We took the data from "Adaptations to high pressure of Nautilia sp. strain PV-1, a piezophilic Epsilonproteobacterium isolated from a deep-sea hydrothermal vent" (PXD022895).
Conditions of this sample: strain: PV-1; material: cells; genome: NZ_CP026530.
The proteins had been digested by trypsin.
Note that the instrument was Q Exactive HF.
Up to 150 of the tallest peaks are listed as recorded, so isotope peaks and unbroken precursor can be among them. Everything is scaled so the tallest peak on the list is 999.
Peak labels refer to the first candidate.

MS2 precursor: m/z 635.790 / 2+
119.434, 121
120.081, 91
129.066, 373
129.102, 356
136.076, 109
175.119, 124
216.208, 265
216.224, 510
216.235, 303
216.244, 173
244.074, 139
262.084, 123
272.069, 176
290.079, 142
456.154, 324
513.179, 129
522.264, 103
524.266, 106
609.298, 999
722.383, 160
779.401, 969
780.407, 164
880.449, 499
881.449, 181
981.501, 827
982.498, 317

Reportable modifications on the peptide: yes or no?
Reportable modification: yes; carbamidomethylation on C2.

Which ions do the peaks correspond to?
* 175.119 = y1
* 522.264 = y4
* 609.298 = y5
* 722.383 = y6
* 779.401 = y7
* 880.449 = y8
* 981.501 = y9
* 290.079 = b2
* 272.069 = b2-H2O
* 262.084 = a2
* 120.081 = imm(F)
* 780.407 = y7 iso1
* 881.449 = y8 iso1
* 982.498 = y9 iso1

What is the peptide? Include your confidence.
EC[Carbamidomethyl]TTGISAFER - very strong, 99%

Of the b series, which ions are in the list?
b2.

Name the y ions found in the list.
y1, y4, y5, y6, y7, y8 and y9.

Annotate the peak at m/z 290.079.
m/z 290.079 represents b2, namely the first 2 residues (EC), charge 1+.

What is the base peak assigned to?
The identity of the m/z 609.298 peak is y5: the last 5 residues (SAFER), charge 1+.